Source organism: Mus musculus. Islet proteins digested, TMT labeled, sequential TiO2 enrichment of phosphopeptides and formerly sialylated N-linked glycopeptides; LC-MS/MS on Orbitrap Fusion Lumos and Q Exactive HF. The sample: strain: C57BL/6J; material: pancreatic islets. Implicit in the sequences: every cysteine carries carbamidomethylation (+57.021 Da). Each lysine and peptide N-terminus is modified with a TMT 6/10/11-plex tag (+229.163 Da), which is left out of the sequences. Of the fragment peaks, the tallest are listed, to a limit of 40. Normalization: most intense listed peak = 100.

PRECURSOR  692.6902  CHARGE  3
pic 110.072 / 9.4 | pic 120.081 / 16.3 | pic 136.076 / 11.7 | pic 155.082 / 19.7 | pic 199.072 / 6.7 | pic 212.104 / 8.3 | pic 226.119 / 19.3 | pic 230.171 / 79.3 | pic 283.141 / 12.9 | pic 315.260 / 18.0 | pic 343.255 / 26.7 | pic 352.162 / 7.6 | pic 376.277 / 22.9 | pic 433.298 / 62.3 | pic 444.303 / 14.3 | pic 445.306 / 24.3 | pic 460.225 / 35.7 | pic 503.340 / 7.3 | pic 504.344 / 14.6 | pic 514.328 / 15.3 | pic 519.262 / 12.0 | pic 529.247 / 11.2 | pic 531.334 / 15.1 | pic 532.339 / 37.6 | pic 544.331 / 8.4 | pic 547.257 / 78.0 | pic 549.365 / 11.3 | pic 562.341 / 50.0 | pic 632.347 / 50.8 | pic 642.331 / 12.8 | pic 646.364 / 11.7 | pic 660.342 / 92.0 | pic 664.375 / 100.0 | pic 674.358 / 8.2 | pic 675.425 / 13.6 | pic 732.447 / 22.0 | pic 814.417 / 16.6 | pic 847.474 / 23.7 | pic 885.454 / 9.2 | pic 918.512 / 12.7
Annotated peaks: 376.28 [y1 +K], 433.30 [y2 +G], 562.34 [y3 +E], 675.43 [y4 +L], 732.45 [y5 +G], 847.47 [y6 +D], 918.51 [y7 +A], 460.23 [b2 +N(+0.98)D], 547.26 [b3 +S], 660.34 [b4 +I], 814.42 [b6 +PG], 885.45 [b7 +A], 544.33 [y3-H2O], 529.25 [b3-H2O], 642.33 [b4-H2O], 519.26 [a3], 632.35 [a4], 155.08 [internal PG], 226.12 [internal PGA], 283.14 [internal PGAG], 230.17 [cleaved tag]
Proposed peptides:
1) N(+0.98)DSIPGAGSEADGLEGK (very strong, 99%)
Modified residues: deamidation on N1
Molecular formula: C81[13C]8H144N20[15N]2O34
Calculated monoisotopic mass: 2075.0424 Da
Precursor error: +3.0 ppm
Matched intensity: 65%
Organism: Mus musculus
Precursor neutral mass: 2075.049 Da
Residues the ladder does not order: N1-D2, P5-G6, G8-E10